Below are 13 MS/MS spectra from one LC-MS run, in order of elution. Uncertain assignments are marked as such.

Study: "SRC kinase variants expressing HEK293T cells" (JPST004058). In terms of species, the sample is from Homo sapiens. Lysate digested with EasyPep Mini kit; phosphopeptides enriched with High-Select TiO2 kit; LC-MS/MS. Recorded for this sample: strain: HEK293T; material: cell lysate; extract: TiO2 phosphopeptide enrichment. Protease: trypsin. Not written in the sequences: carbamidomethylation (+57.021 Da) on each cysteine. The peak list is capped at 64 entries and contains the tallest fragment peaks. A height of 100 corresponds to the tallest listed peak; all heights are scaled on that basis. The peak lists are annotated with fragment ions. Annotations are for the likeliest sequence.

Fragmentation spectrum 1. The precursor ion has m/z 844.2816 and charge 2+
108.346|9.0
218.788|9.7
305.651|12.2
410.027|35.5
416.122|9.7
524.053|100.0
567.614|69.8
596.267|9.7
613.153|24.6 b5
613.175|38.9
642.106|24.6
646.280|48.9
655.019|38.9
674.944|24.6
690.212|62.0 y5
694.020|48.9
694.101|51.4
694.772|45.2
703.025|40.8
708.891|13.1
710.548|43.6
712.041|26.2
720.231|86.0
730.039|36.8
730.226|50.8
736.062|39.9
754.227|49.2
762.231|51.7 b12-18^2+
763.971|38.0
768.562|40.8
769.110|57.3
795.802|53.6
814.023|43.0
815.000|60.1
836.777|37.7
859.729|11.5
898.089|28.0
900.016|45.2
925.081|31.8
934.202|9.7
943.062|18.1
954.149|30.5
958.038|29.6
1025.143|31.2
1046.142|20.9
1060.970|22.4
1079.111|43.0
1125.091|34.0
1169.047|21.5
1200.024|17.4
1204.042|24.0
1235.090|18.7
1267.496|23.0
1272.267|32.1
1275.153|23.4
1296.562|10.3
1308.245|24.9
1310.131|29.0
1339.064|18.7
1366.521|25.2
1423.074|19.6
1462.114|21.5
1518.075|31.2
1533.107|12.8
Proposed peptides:
1. T[Phospho]SNDDKQES[Phospho]CSEK, 0.25
2. T[Phospho]SNDDKQESCS[Phospho]EK, 0.20
3. TS[Phospho]NDDKQES[Phospho]CSEK, 0.05

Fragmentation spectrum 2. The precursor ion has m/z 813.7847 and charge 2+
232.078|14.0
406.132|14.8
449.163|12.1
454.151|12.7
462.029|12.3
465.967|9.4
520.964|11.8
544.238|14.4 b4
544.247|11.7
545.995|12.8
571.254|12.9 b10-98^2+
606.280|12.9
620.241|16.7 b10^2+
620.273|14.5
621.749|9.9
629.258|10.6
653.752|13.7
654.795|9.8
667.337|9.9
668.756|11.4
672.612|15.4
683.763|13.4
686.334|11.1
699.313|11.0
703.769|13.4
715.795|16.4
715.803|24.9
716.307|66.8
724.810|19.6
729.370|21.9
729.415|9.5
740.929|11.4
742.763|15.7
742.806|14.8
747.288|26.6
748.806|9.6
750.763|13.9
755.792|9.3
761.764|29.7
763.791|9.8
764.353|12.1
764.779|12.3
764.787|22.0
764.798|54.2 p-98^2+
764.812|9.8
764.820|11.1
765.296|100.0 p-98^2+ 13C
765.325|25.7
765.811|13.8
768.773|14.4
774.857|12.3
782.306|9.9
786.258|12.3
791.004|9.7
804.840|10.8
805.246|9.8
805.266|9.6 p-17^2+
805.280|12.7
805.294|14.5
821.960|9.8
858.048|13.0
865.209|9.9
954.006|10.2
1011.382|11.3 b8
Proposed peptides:
1. REEEGKS[Phospho]DLDS[Phospho]DS, 0.75
2. REEEGKS[Phospho]DLDSDS[Phospho], 0.15

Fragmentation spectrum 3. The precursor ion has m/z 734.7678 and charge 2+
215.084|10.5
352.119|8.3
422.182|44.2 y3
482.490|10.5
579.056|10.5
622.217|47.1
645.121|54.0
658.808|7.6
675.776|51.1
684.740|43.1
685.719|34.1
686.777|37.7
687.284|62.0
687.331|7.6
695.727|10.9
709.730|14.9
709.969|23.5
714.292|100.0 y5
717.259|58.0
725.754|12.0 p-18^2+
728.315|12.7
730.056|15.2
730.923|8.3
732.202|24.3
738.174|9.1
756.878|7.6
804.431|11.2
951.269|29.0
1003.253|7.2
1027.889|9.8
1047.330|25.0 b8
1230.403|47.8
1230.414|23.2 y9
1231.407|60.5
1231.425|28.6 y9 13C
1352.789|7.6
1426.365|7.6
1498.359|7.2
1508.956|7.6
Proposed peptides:
1. THGSEY[Phospho]YECSR, 0.80
2. THGS[Phospho]EYYECSR, 0.10

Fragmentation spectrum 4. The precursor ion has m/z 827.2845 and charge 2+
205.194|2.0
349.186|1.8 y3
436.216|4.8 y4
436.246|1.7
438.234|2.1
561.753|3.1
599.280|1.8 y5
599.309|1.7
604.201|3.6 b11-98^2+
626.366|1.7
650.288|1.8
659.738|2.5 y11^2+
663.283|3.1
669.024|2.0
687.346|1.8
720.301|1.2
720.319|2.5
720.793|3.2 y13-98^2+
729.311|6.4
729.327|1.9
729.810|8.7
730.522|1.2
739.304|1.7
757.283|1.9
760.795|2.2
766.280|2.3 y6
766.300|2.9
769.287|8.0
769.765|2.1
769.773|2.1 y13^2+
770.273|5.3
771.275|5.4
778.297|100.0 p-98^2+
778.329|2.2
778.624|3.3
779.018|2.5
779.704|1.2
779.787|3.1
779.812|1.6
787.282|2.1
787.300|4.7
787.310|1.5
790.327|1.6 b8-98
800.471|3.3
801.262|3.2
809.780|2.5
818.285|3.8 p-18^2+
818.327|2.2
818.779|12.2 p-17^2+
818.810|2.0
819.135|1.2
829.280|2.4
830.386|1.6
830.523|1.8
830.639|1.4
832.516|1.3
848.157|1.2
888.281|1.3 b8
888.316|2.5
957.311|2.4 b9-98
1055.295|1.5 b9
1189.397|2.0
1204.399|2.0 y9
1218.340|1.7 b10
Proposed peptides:
1. DGYGGS[Phospho]RDS[Phospho]YSSSR, 0.55
2. DGY[Phospho]GGSRDS[Phospho]YSSSR, 0.40

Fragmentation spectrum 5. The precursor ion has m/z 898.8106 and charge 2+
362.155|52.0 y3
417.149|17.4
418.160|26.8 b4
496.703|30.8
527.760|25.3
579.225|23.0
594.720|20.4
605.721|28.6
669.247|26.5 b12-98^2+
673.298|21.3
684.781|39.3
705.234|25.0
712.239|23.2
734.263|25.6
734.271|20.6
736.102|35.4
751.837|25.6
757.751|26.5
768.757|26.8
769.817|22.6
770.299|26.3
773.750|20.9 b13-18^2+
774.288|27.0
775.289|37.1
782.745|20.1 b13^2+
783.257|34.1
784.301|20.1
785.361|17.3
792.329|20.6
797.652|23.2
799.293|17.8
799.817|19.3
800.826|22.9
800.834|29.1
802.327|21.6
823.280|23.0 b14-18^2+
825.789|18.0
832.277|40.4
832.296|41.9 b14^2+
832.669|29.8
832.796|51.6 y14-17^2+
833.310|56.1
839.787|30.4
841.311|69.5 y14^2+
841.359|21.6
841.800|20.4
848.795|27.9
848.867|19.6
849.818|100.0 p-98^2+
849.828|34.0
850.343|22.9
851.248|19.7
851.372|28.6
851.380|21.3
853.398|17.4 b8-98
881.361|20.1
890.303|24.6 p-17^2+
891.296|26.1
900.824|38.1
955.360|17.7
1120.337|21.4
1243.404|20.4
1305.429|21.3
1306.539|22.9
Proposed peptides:
1. DSSQHT[Phospho]KSS[Phospho]GEMEVD, 0.35
2. DSSQHT[Phospho]KS[Phospho]SGEMEVD, 0.30
3. DSSQHTKS[Phospho]S[Phospho]GEMEVD, 0.15
4. DSS[Phospho]QHT[Phospho]KSSGEMEVD, 0.05

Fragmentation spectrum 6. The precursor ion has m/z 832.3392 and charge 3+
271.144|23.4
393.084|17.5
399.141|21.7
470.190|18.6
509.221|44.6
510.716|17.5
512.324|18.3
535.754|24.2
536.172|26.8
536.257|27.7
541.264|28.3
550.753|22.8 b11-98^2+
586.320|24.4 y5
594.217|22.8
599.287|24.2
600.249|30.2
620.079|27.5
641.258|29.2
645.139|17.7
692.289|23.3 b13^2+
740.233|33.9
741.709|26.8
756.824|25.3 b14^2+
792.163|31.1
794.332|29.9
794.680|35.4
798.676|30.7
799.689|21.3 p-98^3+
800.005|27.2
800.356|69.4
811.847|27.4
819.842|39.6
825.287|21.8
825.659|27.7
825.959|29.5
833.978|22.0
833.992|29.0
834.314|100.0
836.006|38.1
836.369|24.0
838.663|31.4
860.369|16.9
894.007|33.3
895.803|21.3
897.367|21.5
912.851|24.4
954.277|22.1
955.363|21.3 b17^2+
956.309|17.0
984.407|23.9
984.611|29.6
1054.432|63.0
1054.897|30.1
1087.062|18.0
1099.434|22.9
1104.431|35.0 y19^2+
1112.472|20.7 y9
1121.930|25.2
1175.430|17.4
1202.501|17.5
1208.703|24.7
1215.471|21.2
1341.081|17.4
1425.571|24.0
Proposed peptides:
1. STVTGERQS[Phospho]GDGQES[Phospho]TEPVENK, 0.20
2. STVT[Phospho]GERQSGDGQES[Phospho]TEPVENK, 0.10
3. S[Phospho]TVTGERQSGDGQES[Phospho]TEPVENK, 0.10
4. STVTGERQS[Phospho]GDGQEST[Phospho]EPVENK, 0.05

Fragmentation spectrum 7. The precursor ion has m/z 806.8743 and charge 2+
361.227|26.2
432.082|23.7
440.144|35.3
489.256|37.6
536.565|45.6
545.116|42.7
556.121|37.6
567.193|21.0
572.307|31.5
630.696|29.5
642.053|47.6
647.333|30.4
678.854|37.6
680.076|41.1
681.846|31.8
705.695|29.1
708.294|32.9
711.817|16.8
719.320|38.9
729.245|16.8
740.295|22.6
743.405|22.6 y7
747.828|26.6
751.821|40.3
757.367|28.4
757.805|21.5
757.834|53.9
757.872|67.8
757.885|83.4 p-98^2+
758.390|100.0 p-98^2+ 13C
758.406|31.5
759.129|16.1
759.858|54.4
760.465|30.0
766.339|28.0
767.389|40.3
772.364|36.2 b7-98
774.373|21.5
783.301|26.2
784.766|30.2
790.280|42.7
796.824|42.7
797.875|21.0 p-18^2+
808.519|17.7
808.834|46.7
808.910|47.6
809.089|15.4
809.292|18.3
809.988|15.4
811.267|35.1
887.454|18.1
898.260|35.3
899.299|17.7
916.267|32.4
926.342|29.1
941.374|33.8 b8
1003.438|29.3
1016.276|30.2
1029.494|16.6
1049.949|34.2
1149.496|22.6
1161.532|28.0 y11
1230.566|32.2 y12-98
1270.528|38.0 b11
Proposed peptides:
1. KRS[Phospho]SSEDAESLAPR, 0.80
2. KRSSS[Phospho]EDAESLAPR, 0.05

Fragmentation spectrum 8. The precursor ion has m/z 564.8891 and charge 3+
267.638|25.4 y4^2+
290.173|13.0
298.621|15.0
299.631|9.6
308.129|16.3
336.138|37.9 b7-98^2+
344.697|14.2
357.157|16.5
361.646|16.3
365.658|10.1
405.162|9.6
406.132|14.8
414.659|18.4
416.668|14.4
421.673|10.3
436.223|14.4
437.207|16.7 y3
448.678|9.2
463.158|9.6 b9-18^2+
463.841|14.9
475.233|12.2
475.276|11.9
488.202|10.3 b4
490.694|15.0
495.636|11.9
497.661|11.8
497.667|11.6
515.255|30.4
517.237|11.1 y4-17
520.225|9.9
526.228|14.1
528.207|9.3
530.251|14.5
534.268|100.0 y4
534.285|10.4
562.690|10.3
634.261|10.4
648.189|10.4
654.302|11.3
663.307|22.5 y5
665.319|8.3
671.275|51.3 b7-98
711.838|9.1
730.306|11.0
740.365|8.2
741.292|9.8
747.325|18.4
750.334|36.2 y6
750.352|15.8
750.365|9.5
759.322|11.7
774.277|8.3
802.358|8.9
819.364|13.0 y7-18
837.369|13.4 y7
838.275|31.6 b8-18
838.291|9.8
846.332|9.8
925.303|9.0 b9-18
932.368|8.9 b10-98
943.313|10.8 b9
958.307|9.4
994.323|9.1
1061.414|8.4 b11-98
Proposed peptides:
1. ERSDS[Phospho]GGSSSEPFDR, 0.75
2. ERS[Phospho]DSGGSSSEPFDR, 0.20

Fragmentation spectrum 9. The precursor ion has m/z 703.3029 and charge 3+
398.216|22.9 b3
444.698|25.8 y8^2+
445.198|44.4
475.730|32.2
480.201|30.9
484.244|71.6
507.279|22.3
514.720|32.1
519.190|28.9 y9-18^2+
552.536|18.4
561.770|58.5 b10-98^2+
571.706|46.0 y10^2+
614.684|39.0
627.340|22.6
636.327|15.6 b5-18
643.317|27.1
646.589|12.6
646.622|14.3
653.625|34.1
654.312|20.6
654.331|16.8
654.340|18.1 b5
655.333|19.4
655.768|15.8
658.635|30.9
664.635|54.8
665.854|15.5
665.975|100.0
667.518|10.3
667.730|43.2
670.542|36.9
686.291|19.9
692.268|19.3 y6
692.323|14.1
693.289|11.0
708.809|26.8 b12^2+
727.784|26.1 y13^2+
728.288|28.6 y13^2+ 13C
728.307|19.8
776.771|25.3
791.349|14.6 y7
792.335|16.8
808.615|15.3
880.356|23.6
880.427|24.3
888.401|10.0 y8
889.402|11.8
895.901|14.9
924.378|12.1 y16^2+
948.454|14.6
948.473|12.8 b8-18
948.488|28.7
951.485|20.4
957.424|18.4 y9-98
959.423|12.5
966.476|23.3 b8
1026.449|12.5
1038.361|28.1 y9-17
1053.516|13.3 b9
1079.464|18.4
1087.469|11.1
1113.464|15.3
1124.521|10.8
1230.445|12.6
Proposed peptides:
1. FIHQQPQSSS[Phospho]PVY[Phospho]GSSAK, 0.70
2. FIHQQPQSSS[Phospho]PVYGS[Phospho]SAK, 0.10

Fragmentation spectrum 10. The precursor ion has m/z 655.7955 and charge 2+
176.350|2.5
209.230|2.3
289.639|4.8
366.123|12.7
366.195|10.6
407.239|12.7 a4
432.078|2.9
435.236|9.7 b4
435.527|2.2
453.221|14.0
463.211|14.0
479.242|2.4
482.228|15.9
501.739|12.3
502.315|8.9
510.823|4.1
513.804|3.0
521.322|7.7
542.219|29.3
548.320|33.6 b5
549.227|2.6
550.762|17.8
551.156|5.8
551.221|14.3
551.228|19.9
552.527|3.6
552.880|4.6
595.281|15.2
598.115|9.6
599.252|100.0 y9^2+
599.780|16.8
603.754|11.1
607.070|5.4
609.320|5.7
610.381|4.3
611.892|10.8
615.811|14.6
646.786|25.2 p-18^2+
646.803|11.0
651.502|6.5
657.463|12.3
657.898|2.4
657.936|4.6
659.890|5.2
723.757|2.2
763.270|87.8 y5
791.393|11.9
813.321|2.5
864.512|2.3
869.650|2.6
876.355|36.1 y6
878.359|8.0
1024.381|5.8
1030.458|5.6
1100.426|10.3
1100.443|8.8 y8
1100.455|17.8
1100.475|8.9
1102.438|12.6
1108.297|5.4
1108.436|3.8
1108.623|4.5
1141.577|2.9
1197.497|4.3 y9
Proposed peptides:
1. LPSHLSEY[Phospho]ER, 0.85
Modifications: phosphorylation on Y8
Chemical formula: C54H84N15O21P
Error: +4.6 ppm
Matched intensity: 41%

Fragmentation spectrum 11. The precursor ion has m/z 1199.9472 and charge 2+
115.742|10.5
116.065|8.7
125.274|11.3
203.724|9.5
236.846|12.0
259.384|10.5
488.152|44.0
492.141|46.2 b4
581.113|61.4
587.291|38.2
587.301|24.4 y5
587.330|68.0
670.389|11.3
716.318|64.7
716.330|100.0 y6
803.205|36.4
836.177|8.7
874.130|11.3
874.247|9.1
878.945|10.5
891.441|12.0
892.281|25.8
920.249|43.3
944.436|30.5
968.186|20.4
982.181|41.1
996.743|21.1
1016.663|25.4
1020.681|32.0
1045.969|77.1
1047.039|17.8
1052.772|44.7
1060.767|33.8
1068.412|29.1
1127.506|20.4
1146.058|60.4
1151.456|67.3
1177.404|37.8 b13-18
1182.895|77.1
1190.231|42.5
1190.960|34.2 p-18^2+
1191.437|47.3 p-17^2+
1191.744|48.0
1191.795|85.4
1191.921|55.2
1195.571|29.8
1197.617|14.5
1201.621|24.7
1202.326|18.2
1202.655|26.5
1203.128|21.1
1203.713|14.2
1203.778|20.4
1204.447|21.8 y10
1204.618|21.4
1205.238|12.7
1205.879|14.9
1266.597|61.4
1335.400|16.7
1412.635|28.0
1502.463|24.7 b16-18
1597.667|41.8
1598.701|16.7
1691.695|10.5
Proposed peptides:
1. EDSCSGSDAGSAAGS[Phospho]TYEPSPMR, 0.20
2. EDSCSGSDAGSAAGSTY[Phospho]EPSPMR, 0.10
3. EDSCSGSDAGS[Phospho]AAGSTYEPSPMR, 0.10
4. EDSCSGSDAGSAAGST[Phospho]YEPSPMR, 0.10

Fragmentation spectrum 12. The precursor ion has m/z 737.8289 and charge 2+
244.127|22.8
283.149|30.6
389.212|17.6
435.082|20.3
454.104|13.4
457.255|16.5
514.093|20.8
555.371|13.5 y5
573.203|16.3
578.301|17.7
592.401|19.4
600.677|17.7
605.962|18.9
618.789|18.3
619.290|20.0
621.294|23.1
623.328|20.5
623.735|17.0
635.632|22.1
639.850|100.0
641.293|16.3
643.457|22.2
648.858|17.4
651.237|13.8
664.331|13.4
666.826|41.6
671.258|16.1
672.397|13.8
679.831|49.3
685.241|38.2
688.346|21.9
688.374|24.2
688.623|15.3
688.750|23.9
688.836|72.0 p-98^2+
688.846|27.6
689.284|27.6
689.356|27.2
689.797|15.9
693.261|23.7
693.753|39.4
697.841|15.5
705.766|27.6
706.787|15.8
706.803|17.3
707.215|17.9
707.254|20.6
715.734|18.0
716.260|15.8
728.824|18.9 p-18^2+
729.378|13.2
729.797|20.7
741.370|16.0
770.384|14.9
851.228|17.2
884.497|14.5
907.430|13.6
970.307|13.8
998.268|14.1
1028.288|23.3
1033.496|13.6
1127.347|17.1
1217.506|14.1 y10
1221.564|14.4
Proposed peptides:
1. RTS[Phospho]S[Phospho]EQAVALPR, 0.35
2. RT[Phospho]S[Phospho]SEQAVALPR, 0.15
3. RT[Phospho]SS[Phospho]EQAVALPR, 0.10

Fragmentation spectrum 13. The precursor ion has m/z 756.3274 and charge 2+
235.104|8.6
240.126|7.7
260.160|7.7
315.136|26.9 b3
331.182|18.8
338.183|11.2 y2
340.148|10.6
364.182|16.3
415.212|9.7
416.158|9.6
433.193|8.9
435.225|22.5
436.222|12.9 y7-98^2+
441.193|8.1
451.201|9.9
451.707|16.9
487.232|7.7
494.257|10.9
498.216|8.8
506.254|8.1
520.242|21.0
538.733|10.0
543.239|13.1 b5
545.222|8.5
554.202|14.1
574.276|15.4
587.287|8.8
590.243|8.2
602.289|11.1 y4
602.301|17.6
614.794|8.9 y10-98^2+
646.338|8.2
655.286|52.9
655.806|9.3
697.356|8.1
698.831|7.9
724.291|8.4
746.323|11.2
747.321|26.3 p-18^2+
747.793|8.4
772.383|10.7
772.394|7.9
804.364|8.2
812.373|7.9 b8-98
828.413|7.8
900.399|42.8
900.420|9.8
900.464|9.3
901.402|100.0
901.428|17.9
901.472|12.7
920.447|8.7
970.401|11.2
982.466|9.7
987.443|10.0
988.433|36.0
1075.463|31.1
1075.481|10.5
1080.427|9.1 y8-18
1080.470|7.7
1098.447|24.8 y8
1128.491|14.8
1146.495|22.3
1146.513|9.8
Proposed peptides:
1. GQEVETS[Phospho]VTYYR, 0.75
2. GQEVET[Phospho]SVTYYR, 0.20